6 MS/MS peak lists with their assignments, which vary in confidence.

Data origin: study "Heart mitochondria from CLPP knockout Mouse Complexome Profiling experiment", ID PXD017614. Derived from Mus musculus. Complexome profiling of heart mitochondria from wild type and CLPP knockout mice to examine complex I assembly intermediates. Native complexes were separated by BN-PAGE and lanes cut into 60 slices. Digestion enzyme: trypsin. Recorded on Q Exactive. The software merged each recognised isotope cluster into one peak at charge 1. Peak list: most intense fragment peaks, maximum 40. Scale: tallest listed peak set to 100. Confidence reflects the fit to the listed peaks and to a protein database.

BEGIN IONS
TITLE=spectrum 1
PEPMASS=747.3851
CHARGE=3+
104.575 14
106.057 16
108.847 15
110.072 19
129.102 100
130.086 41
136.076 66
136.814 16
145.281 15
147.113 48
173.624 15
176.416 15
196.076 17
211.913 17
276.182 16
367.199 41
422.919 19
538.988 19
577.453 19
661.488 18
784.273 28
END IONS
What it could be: unidentified

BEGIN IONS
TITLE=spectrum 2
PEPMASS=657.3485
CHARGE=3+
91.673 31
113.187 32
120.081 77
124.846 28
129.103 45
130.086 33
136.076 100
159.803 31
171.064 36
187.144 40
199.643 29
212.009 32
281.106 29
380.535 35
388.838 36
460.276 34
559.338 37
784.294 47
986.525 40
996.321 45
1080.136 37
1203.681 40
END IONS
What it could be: no reliable match

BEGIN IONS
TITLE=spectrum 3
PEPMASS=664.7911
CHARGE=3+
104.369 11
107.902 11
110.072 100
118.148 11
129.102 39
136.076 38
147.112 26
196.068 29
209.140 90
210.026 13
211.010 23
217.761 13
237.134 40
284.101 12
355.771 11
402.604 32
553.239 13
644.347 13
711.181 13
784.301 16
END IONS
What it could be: none found

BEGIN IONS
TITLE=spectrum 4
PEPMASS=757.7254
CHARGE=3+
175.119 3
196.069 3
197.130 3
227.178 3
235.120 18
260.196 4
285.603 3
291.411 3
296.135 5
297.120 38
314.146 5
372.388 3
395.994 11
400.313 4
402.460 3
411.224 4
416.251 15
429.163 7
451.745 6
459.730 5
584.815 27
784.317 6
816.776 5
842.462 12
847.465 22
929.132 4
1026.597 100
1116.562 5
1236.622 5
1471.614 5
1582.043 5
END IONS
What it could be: none found

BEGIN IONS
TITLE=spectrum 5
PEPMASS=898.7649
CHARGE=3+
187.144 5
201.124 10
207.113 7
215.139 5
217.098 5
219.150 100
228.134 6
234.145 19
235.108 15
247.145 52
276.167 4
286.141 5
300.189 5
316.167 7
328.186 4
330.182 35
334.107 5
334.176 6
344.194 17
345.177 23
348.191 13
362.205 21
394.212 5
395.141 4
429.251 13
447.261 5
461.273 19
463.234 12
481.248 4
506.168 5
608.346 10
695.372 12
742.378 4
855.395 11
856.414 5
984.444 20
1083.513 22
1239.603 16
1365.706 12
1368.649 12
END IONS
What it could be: unidentified

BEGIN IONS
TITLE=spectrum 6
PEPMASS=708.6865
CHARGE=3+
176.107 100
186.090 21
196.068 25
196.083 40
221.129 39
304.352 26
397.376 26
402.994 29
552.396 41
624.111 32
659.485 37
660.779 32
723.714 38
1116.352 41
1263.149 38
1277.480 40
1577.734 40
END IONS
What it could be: none found